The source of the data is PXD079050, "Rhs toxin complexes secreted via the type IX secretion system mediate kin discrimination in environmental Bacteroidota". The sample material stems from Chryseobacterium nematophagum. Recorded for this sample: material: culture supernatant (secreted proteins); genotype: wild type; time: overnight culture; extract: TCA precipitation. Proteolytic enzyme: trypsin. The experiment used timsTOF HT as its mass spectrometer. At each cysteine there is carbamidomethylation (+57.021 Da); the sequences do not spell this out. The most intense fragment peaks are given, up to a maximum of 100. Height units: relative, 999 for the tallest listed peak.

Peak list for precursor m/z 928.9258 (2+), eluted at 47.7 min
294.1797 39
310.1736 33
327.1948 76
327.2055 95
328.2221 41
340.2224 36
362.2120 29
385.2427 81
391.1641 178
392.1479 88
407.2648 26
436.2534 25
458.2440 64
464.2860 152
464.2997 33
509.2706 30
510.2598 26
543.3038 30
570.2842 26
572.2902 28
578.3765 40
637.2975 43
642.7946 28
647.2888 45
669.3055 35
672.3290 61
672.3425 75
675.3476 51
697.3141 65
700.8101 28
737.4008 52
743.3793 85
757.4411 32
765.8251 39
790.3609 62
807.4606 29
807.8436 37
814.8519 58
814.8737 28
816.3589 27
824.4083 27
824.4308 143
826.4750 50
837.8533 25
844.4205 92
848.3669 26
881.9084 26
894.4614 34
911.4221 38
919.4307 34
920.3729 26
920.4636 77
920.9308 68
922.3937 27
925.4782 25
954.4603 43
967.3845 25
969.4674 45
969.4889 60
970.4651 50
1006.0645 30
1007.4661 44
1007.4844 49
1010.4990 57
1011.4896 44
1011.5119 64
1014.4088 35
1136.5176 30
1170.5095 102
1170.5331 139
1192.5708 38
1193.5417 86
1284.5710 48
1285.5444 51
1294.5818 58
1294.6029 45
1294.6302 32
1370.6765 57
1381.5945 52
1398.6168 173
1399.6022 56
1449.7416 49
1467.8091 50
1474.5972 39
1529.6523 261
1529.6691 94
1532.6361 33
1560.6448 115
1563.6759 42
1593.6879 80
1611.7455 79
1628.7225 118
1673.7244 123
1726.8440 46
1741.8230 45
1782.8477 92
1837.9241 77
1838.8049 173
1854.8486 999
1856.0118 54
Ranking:
  NLVMNNCGESCIGIFK picked at isotope +1: probable, 90%
Formula: C77H126N22O25S3
Monoisotopic mass: 1854.8427 Da
Share of listed intensity explained: 25%
Bonds covered: 12 of 15
Neutral mass: 1855.837 Da (M+1 peak)
Order not fixed by the main ion series: G8-E9, C11-I12, F15-K16
Matched peaks: 294.1797 (y2+), 407.2648 (y3+), 464.2860 (y4+), 737.4008 (y6+), 824.4308 (y7+), 1010.4990 (y9+), 1170.5331 (y10+), 1284.5710 (y11+), 642.7946 (y11++), 1398.6168 (y12+), 1529.6523 (y13+), 1628.7225 (y14+), 814.8737 (y14++), 1741.8230 (y15+), 327.2055 (b3+), 458.2440 (b4+), 572.2902 (b5+), 1381.5945 (y12-NH3+), 310.1736 (b3-NH3+), 669.3055 (b6-NH3+), 1014.4088 (b9-H2O+), 919.4307 (parent-H2O++)